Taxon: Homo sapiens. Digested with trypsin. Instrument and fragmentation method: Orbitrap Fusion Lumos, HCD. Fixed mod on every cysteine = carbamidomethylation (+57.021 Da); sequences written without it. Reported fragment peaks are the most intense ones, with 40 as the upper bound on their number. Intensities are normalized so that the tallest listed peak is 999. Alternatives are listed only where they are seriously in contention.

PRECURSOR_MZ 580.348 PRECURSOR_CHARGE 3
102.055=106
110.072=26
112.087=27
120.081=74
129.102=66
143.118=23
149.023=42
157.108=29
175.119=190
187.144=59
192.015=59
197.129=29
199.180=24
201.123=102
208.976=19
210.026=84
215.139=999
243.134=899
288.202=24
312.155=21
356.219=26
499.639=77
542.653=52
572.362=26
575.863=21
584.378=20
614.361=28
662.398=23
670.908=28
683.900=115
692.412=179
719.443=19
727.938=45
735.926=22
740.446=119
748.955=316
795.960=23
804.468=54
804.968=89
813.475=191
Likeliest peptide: IEISELNRVIQRLR
Est. probability: 99%
Mods: none
Cleavages seen: 7 of 13
Source protein: Keratin, type II cytoskeletal 1 (KRT1, P04264)
Protein positions: 396-409
Protein's organism: Homo sapiens
Observed mass: 1738.022 Da
Stretches of unproven order: S4-E5, L6-I10, Q11-R12
Explained peaks: a2 215.14, b2 243.13, y12^2 748.96, y13^2 813.48, y1 175.12, y11^2 692.41, y12-NH3^2 740.45, y11-NH3^2 683.90, Imm-E 102.06, internal IS 201.12, y13-NH3^2 804.97, y12^3 499.64, y13-H2O^2 804.47, y13^3 542.65, y1-H2O 157.11, Imm-R-NH3 112.09, b3 356.22, y4 572.36, y2 288.20, y9-NH3^2 575.86, y9^2 584.38